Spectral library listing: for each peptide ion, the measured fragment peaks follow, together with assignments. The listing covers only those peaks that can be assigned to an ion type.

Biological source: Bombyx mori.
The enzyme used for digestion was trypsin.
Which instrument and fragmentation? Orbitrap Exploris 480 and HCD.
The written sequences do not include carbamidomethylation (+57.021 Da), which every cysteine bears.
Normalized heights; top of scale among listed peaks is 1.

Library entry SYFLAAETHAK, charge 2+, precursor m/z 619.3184
m/z: 129.102 rel_int: 0.246 annotation: y1-18
m/z: 130.086 rel_int: 0.080 annotation: y1-17
m/z: 136.076 rel_int: 0.164 annotation: imm(Y)
m/z: 147.113 rel_int: 0.116 annotation: y1
m/z: 173.092 rel_int: 0.023 annotation: int(AE-28)
m/z: 201.087 rel_int: 0.022 annotation: int(AE)
m/z: 209.104 rel_int: 0.072 annotation: int(HA)
m/z: 218.150 rel_int: 0.084 annotation: y2
m/z: 223.108 rel_int: 1.000 annotation: a2
m/z: 233.165 rel_int: 0.210 annotation: int(FL-28)
m/z: 239.114 rel_int: 0.032 annotation: int(TH)
m/z: 251.103 rel_int: 0.641 annotation: b2
m/z: 261.160 rel_int: 0.097 annotation: int(FL)
m/z: 283.144 rel_int: 0.046 annotation: int(YF-28)
m/z: 311.138 rel_int: 0.035 annotation: int(YF)
m/z: 332.199 rel_int: 0.030 annotation: int(FLA)
m/z: 355.210 rel_int: 0.145 annotation: y3
m/z: 373.173 rel_int: 0.027 annotation: int(AAET)
m/z: 398.171 rel_int: 0.285 annotation: b3
m/z: 439.193 rel_int: 0.051 annotation: int(AETH)
m/z: 456.257 rel_int: 0.160 annotation: y4
m/z: 585.303 rel_int: 0.087 annotation: y5
m/z: 656.338 rel_int: 0.309 annotation: y6
m/z: 709.365 rel_int: 0.041 annotation: y7-18
m/z: 727.374 rel_int: 0.720 annotation: y7
m/z: 822.445 rel_int: 0.028 annotation: y8-18
m/z: 840.459 rel_int: 0.367 annotation: y8
m/z: 987.526 rel_int: 0.259 annotation: y9
Confidence in the match: high, 90%

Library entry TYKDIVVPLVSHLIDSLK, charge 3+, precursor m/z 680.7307
m/z: 183.149 rel_int: 0.274 annotation: int(PL-28)
m/z: 185.165 rel_int: 0.053 annotation: int(IV-28)
m/z: 201.124 rel_int: 0.146 annotation: int(SL)
m/z: 211.144 rel_int: 0.264 annotation: int(PL)
m/z: 213.160 rel_int: 0.129 annotation: int(IV)
m/z: 225.098 rel_int: 0.069 annotation: int(SH)
m/z: 229.118 rel_int: 0.367 annotation: int(DI)
m/z: 237.124 rel_int: 1.000 annotation: a2
m/z: 244.129 rel_int: 0.146 annotation: int(KD)
m/z: 265.119 rel_int: 0.106 annotation: b2
m/z: 292.166 rel_int: 0.097 annotation: int(YK)
m/z: 310.214 rel_int: 0.107 annotation: int(VPL)
m/z: 328.187 rel_int: 0.493 annotation: int(DIV)
m/z: 338.183 rel_int: 0.077 annotation: int(SHL)
m/z: 347.231 rel_int: 0.194 annotation: y3
m/z: 357.214 rel_int: 0.099 annotation: int(KDI)
m/z: 397.243 rel_int: 0.040 annotation: int(PLVS)
m/z: 413.245 rel_int: 0.096 annotation: y7^2
m/z: 427.253 rel_int: 0.062 annotation: int(DIVV)
m/z: 456.283 rel_int: 0.160 annotation: int(KDIV)
m/z: 456.761 rel_int: 0.130 annotation: y8^2
m/z: 462.256 rel_int: 0.116 annotation: y4
m/z: 506.298 rel_int: 0.102 annotation: y9^2
m/z: 508.241 rel_int: 0.272 annotation: b4
m/z: 534.303 rel_int: 0.048 annotation: int(PLVSH)
m/z: 575.341 rel_int: 0.187 annotation: y5
m/z: 592.695 rel_int: 0.052 annotation: y16^3
m/z: 611.365 rel_int: 0.539 annotation: y11^2
m/z: 621.325 rel_int: 0.187 annotation: b5
m/z: 647.389 rel_int: 0.115 annotation: int(PLVSHL)
m/z: 660.898 rel_int: 0.108 annotation: y12^2
m/z: 688.425 rel_int: 0.268 annotation: y6
m/z: 692.398 rel_int: 0.045 annotation: a6
m/z: 720.395 rel_int: 0.270 annotation: b6
m/z: 819.462 rel_int: 0.322 annotation: b7
m/z: 825.485 rel_int: 0.221 annotation: y7
m/z: 912.516 rel_int: 0.501 annotation: y8
m/z: 1011.586 rel_int: 0.311 annotation: y9
m/z: 1029.606 rel_int: 0.076 annotation: b9
m/z: 1124.670 rel_int: 0.107 annotation: y10
m/z: 1203.701 rel_int: 0.057 annotation: y11-18
m/z: 1221.723 rel_int: 0.855 annotation: y11
m/z: 1320.793 rel_int: 0.096 annotation: y12
Confidence in the match: very high, 99%

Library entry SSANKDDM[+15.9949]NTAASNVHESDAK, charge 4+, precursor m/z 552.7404
m/z: 157.061 rel_int: 0.307 annotation: b2-18
m/z: 175.072 rel_int: 0.469 annotation: b2
m/z: 200.140 rel_int: 0.151 annotation: y2-18
m/z: 218.150 rel_int: 1.000 annotation: y2
m/z: 228.099 rel_int: 0.189 annotation: b3-18
m/z: 420.210 rel_int: 0.172 annotation: y4
m/z: 469.171 rel_int: 0.196 annotation: int(HESD)
m/z: 493.734 rel_int: 0.171 annotation: y9^2
m/z: 529.251 rel_int: 0.224 annotation: y10^2
m/z: 531.245 rel_int: 0.090 annotation: y5-18
m/z: 549.249 rel_int: 0.243 annotation: y5
m/z: 564.775 rel_int: 0.175 annotation: y11^2
m/z: 668.303 rel_int: 0.100 annotation: y6-18
m/z: 686.313 rel_int: 0.606 annotation: y6
m/z: 718.305 rel_int: 0.148 annotation: b7
m/z: 785.384 rel_int: 0.183 annotation: y7
m/z: 865.351 rel_int: 0.106 annotation: b8
m/z: 986.451 rel_int: 0.246 annotation: y9
m/z: 1057.493 rel_int: 0.212 annotation: y10
Confidence in the match: very high, 99%